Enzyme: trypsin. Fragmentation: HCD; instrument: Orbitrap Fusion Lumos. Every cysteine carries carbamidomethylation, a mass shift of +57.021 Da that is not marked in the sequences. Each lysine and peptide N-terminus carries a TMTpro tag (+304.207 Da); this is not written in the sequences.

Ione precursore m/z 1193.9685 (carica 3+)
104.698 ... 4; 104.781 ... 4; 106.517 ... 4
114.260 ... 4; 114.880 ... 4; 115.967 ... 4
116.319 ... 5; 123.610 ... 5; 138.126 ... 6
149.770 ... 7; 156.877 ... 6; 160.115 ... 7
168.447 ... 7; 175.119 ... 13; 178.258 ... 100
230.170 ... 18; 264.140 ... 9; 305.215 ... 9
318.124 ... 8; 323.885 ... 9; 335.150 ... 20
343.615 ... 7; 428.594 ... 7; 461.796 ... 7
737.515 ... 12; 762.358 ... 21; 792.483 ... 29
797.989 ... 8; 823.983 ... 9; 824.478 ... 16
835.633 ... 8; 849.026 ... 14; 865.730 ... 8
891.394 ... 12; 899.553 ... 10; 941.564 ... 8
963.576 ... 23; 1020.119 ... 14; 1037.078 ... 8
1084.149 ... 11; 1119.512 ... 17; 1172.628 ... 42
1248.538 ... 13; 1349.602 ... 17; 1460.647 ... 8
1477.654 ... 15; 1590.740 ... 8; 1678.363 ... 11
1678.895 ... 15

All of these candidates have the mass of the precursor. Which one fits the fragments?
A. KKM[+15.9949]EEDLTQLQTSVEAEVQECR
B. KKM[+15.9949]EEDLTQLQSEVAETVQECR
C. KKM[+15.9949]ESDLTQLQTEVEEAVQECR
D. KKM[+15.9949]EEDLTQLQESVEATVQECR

The answer is C, KKM[+15.9949]ESDLTQLQTEVEEAVQECR. b and y ions matched in the spectrum: 5 for A, 3 for B, 11 for C and 3 for D.

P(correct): 99%
Peaks accounted for: 1172.628 is prec-CH4SO^3; 762.358 is y6; 335.150 is y2; 1349.602 is y11; 1119.512 is y9; 824.478 is b6^2; 1477.654 is y12; 175.119 is y1; 1248.538 is y10; 891.394 is y7; 737.515 is b1; 305.215 is cleaved tag; 1460.647 is y12-NH3; 1590.740 is y13; 318.124 is y2-NH3